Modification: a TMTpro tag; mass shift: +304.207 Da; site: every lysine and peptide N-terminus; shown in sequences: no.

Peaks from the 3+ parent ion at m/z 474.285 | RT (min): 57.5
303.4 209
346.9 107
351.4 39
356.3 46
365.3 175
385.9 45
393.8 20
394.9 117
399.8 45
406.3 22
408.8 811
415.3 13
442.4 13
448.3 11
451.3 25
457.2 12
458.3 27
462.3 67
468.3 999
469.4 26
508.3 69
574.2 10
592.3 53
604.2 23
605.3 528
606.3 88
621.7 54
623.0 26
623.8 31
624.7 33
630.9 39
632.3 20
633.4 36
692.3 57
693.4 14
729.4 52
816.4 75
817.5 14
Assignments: 468.3 is parent-H2O(3+), 408.8 is b5(2+), 605.3 is y3, 303.4 is y3(2+), 365.3 is b4(2+), 346.9 is y4(2+), 606.3 is y3 iso1, 816.4 is b5, 508.3 is y2, 692.3 is y4, 592.3 is b3, 729.4 is b4, 451.3 is y1, 817.5 is b5 iso1, 693.4 is y4 iso1
Proposed peptide: SLSHSPGK [99%]
Modifications: only the fixed ones; Monoisotopic mass: 1419.8331 Da; Share of listed intensity explained: 81%; Backbone bonds with an ion: 5 of 7; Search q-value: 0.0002; Neutral mass: 1419.833 Da; Residues whose order the peaks leave open: S1-S3

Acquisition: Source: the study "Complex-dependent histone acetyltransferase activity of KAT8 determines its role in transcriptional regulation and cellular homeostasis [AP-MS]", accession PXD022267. Species sampled: Homo sapiens. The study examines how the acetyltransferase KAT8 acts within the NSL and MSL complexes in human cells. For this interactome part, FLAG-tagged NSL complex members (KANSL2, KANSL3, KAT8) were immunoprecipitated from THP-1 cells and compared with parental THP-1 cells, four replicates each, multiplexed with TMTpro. Recorded for this sample: strain: THP-1; material: cells, anti-FLAG immunoprecipitate; treatment: anti-FLAG pull-down; mixed bait: parental, FLAG-KANSL2, FLAG-KANSL3, FLAG-KAT8. Digestion protease: trypsin. Which instrument and fragmentation? Orbitrap Fusion Lumos and CID. The fragment scans are low resolution (about ±0.5 m/z).